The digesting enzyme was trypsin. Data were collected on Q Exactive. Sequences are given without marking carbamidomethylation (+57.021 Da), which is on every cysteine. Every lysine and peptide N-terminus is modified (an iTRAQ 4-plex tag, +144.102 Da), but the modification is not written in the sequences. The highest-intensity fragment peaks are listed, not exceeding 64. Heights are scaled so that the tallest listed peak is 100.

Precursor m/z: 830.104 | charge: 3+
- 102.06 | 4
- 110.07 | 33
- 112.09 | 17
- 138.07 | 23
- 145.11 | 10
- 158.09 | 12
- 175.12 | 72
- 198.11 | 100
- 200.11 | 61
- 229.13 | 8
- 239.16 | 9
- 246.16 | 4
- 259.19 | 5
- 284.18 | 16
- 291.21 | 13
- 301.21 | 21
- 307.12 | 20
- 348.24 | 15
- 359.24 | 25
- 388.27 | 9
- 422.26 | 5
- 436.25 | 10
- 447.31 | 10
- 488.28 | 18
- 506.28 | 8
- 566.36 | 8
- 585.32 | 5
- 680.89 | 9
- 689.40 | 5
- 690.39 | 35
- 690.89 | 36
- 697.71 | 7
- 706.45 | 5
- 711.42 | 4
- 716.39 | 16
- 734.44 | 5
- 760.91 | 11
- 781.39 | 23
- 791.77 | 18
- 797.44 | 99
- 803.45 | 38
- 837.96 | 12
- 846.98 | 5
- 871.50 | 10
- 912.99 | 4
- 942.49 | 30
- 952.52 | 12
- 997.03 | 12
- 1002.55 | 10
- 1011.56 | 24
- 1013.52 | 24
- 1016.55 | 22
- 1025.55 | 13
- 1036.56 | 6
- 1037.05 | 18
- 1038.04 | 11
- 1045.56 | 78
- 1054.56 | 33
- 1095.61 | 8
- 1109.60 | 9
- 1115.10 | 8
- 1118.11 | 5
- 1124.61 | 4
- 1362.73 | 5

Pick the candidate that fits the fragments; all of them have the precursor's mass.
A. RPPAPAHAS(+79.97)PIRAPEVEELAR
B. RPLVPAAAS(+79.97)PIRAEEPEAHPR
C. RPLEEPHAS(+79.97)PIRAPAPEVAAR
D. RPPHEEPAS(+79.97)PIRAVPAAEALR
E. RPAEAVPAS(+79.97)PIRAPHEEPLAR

The answer is A, RPPAPAHAS(+79.97)PIRAPEVEELAR. b and y ions matched to peaks: 14 for A, 2 for B, 3 for C, 4 for D and 4 for E.

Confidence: 99%
Explained peaks:
102.06	imm(E)
110.07	imm(H)
112.09	imm(R-NH3)
145.11	tag ion
158.09	y1-NH3
175.12	y1
229.13	y2-NH3
246.16	y2
301.21	b1
359.24	y3
436.25	b7²⁺
488.28	y4
506.28	b9-H3PO4²⁺
566.36	b4
585.32	y10²⁺
689.40	b12-H3PO4²⁺
690.39	y12²⁺
690.89	y12²⁺ isotope
706.45	a6
716.39	y6
734.44	b6
797.44	parent-H3PO4³⁺
837.96	b15-H3PO4²⁺
871.50	b7
912.99	y17-H3PO4²⁺
942.49	y8
997.03	y19-H3PO4²⁺
1011.56	b9-H3PO4
1013.52	y9
1016.55	b18-H3PO4²⁺
1045.56	y20-H3PO4²⁺
1362.73	y12-NH3